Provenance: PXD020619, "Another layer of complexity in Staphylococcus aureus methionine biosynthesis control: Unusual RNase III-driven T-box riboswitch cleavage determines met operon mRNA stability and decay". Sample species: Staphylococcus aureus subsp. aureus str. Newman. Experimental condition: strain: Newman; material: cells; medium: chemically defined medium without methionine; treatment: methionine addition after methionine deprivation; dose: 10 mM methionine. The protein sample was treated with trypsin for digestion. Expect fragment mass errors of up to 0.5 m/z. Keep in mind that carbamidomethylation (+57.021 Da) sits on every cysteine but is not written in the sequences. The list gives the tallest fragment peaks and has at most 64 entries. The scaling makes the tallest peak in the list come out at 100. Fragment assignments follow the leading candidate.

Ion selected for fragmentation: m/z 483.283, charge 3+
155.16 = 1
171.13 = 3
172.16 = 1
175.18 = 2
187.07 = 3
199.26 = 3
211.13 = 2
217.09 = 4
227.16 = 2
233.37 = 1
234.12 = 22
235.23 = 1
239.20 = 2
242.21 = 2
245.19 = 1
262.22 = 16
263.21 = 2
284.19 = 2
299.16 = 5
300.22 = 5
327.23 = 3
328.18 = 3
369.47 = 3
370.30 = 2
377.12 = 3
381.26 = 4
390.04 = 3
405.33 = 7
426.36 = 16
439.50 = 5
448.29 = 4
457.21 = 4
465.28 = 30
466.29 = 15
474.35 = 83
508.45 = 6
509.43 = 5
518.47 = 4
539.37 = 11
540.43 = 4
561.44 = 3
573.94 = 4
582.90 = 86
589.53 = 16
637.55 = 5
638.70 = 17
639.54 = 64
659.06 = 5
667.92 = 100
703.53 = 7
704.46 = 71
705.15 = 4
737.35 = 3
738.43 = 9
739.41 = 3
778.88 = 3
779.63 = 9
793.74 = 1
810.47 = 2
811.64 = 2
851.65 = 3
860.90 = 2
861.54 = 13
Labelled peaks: 667.92 is y13++, 582.90 is y11++ or b12++, 639.54 is y12++, 638.70 is b13-H2O++ or b13-NH3++, 539.37 is y10++, 171.13 is b2
Possible peptides:
- LGISLSGTGK[+8.0142]ELEK[+8.0142] 99%
Elemental formula: C50[13C]12H110N12[15N]4O22 | Theoretical neutral mass: 1446.8265 Da | Intensity explained: 39% | Bonds covered: 3 of 13 | Taxon: Staphylococcus aureus | Neutral mass: 1446.827 Da | Residues whose order the peaks leave open: I3-S4, L5-K14